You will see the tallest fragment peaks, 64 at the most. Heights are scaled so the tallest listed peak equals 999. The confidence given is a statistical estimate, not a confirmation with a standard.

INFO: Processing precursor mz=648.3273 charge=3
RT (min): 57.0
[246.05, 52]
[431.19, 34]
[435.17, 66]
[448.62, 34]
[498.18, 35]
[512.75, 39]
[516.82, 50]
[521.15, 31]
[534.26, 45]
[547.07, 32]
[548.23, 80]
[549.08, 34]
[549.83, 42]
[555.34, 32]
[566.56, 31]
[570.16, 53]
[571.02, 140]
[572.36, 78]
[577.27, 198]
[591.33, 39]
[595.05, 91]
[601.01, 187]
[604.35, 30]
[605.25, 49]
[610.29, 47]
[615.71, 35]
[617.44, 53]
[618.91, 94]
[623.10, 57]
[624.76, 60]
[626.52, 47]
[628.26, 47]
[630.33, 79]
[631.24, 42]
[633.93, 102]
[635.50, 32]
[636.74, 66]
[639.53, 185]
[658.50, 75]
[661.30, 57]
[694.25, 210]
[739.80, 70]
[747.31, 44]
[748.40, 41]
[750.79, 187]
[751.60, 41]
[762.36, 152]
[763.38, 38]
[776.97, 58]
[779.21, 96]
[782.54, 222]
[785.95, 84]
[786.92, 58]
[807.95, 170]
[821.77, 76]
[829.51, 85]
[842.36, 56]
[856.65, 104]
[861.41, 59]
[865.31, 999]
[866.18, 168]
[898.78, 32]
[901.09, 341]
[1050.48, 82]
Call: AAADGGNQDAREWLLDLK
P(correct): 99%
PTMs: none
Molecular formula: C83H131N25O29
Calculated monoisotopic mass: 1941.9545 Da
Mass error: +2.9 ppm
Intensity explained: 37%
Bonds covered: 8 of 17
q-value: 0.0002
Source protein: Uncharacterized protein (BAE27_11000, A0A1E7YLG2)
Residues: 33-50
Taxon: Acidithiobacillus caldus
Measured neutral mass: 1941.960 Da
Ions assigned: y9^2+ at 572.36, y11^2+ at 694.25, y12^2+ at 750.79, y13^2+ at 779.21, y14^2+ at 807.95, y15^2+ at 865.31, y16^2+ at 901.09, b16^2+ at 842.36, y15-18^2+ at 856.65

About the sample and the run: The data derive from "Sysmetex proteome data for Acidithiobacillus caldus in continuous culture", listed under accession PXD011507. Sample from Acidithiobacillus caldus. The sample: strain: DSM 8584; genome: GCF_000175575.2; setting: axenic continuous culture, 38 °C; medium: Mackintosh basal salt medium with 5 mM potassium tetrathionate, pH 2.0. Protease used: trypsin. Acquired on LTQ Orbitrap Elite with CID. The fragment scans are low resolution (about ±0.5 m/z).